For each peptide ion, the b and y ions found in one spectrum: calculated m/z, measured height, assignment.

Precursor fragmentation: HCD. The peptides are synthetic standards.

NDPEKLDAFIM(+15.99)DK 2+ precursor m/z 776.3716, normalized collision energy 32
{147.113, 126} (y1)
{230.077, 195} (b2)
{262.140, 220} (y2)
{327.130, 84} (b3)
{409.175, 302} (y3)
{456.173, 63} (b4)
{522.259, 149} (y4)
{548.789, 176} (y9^2+)
{584.267, 23} (b5)
{613.310, 40} (y10^2+)
{661.837, 999} (y11^2+)
{669.328, 137} (y5)
{697.352, 75} (b6)
{719.350, 68} (y12^2+)
{740.365, 213} (y6)
{812.378, 59} (b7)
{855.392, 325} (y7)
{883.416, 53} (b8)
{968.476, 357} (y8)
{1030.484, 88} (b9)
{1096.571, 163} (y9)
{1143.568, 46} (b10)
{1225.613, 69} (y10)
{1290.604, 9} (b11)
{1322.666, 111} (y11)
{1405.630, 12} (b12)

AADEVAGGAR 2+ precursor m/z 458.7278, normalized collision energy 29
{143.081, 284} (b2)
{175.119, 281} (y1)
{258.108, 260} (b3)
{360.199, 386} (y4)
{387.151, 161} (b4)
{431.236, 999} (y5)
{486.219, 32} (b5)
{530.305, 652} (y6)
{659.347, 239} (y7)
{774.374, 634} (y8)

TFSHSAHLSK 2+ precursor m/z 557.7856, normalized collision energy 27
{147.113, 464} (y1)
{234.145, 528} (y2)
{249.123, 152} (b2)
{347.229, 108} (y3)
{384.675, 87} (b7^2+)
{390.212, 332} (y7^2+)
{433.728, 999} (y8^2+)
{441.217, 98} (b8^2+)
{484.733, 117} (b9^2+)
{507.262, 343} (y9^2+)
{555.325, 86} (y5)
{631.283, 106} (b6)
{642.357, 446} (y6)
{768.342, 145} (b7)
{779.416, 356} (y7)
{866.448, 823} (y8)
{881.426, 301} (b8)

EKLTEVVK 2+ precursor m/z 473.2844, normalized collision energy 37
{147.113, 999} (y1)
{246.181, 823} (y2)
{258.145, 123} (b2)
{345.250, 377} (y3)
{371.229, 191} (b3)
{408.763, 96} (y7^2+)
{472.277, 35} (b4)
{474.292, 260} (y4)
{575.340, 769} (y5)
{601.319, 47} (b5)
{688.424, 816} (y6)
{700.388, 39} (b6)